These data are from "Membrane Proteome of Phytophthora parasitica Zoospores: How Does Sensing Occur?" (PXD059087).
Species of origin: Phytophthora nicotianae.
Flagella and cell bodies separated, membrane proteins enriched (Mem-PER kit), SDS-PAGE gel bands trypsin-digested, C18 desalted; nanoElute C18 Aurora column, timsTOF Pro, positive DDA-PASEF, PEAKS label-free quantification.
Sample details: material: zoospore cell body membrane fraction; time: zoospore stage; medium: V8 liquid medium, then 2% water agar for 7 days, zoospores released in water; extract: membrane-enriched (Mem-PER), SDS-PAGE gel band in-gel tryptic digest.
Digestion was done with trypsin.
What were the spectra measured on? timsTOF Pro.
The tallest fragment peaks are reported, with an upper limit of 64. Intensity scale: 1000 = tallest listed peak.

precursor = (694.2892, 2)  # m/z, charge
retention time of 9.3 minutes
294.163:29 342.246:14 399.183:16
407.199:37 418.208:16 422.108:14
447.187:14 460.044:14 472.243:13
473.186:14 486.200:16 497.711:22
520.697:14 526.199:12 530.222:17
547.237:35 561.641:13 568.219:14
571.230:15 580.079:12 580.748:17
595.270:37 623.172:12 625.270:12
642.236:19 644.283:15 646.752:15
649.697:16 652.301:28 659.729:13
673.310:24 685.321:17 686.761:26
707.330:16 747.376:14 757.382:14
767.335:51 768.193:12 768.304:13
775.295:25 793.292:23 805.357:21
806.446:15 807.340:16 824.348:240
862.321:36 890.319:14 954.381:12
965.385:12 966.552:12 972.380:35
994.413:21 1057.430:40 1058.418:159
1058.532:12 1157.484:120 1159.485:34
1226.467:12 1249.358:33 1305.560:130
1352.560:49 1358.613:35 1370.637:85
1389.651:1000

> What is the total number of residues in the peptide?
13 residues long.

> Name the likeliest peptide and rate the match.
ETVSM[Oxidation]GN[Deamidated]GSTMEK
ID confidence: very strong, 99%

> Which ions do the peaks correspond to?
399.183 -> b(4)-H2O | 407.199 -> y(3) | 486.200 -> y(9)++ | 520.697 -> y(10)-H2O++ | 595.270 -> y(5) | 652.301 -> y(6) | 767.335 -> y(7) | 775.295 -> b(8)-H2O | 793.292 -> b(8) | 824.348 -> y(8) | 862.321 -> b(9)-H2O | 994.413 -> y(10)-CH4SO | 1058.418 -> y(10) | 1157.484 -> y(11)

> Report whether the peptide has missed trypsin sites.
Zero.